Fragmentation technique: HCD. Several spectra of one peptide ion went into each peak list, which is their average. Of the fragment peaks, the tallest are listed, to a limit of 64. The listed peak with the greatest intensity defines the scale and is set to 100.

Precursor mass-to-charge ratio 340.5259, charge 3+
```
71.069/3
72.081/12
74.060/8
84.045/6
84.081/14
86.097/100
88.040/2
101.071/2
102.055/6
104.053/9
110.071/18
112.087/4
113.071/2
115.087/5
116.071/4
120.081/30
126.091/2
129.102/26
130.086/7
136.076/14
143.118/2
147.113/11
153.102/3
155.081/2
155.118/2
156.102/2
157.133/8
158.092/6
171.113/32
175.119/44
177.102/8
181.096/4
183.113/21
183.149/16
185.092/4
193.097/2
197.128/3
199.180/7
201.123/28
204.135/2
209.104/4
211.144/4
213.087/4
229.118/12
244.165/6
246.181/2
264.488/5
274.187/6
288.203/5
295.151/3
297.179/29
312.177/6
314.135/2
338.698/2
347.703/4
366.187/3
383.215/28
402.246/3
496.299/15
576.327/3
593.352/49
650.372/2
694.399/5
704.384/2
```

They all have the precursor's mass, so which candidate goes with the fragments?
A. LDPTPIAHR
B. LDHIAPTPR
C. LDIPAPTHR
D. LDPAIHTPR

The answer is LDPTPIAHR, option A. b and y ion matches: 9 for A, 3 for B, 3 for C and 5 for D.

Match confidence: 0.99
Fragment assignments:
74.060	Imm-T
86.097	Imm-L/I
88.040	Imm-D
110.071	Imm-H
112.087	Imm-R-NH3
158.092	y(1)-NH3
175.119	y(1)
183.149	int PI-CO
185.092	int DP-CO
201.123	a(2)
209.104	int AH
211.144	int PI
213.087	int DP
229.118	b(2)
264.488	y(7)^3+
295.151	y(2)-NH3
297.179	y(5)^2+
312.177	y(2)
314.135	int DPT
338.698	y(6)-H2O^2+
347.703	y(6)^2+
366.187	y(3)-NH3
383.215	y(3)
496.299	y(4)
576.327	y(5)-NH3
593.352	y(5)
694.399	y(6)